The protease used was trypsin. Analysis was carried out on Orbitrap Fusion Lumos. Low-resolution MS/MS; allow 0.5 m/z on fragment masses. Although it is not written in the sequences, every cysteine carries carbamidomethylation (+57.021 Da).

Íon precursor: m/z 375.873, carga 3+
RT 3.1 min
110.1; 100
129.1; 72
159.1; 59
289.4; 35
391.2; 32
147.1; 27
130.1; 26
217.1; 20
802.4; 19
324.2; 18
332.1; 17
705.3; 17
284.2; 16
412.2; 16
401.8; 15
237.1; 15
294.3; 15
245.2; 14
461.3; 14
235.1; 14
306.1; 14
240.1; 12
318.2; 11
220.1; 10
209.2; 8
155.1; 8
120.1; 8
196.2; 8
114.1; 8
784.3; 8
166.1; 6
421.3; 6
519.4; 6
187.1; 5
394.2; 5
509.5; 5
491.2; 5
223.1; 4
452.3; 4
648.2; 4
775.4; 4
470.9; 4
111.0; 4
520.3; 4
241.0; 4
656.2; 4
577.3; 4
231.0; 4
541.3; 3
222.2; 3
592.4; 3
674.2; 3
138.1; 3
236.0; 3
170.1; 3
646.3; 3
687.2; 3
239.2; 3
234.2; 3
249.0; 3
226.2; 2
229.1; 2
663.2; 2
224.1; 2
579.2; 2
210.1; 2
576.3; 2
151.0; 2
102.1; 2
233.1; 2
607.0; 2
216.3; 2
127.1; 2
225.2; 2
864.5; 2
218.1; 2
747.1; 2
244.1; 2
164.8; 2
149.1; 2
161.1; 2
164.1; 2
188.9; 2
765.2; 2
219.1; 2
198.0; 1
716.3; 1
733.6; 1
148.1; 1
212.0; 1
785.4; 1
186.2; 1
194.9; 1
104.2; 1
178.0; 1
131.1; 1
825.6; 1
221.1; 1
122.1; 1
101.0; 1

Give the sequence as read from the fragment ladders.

The neutral mass of the precursor (m/z 375.873, 3+) is 1124.597 Da.

Reading the y ions from the C-terminus, with water plus a proton (19.018) as the start:
y1 147.1: +128.1 = K/Q
y2 294.3: +147.2 = F
y3 391.2: +96.9 = P
y4 519.4: +128.2 = K/Q
y? 705.3: +185.9 = perhaps W, or A + D, or E + G, or S + V (order unknown)
y? 802.4: +97.1 = P
Whole peptide (MH+) minus the last y ion: 323.2 = perhaps C(+57.02) + Y, or H + W (order unknown)

b ions in order from the N-terminus, measured from a proton (1.007):
b? 187.1: +186.1 = perhaps W, or A + D, or E + G, or S + V (order unknown)
b? 324.2: +137.1 = H
b? 421.3: +97.1 = P

From these steps alone: <gap 186.1>HP<gap 185.9>(K/Q)PF(K/Q).

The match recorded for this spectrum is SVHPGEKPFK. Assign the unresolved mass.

186.1 Da is SV, whose residues add up to 186.100.
185.9 Da is GE, whose residues add up to 186.064.
Whole peptide: calculated 1124.598 Da, measured 1124.597.

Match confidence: 99%
Peak identities: 110.1 imm. H; 120.1 imm. F; 129.1 y1-H2O+; 147.1 y1+; 159.1 a2+; 187.1 b2+; 217.1 y5+++; 240.1 b5++ or b7-H2O+++; 294.3 y2+; 306.1 b3-H2O+; 324.2 b3+; 391.2 y3+; 401.8 y7++; 421.3 b4+; 461.3 y8-H2O++; 519.4 y4+; 705.3 y6+; 802.4 y7+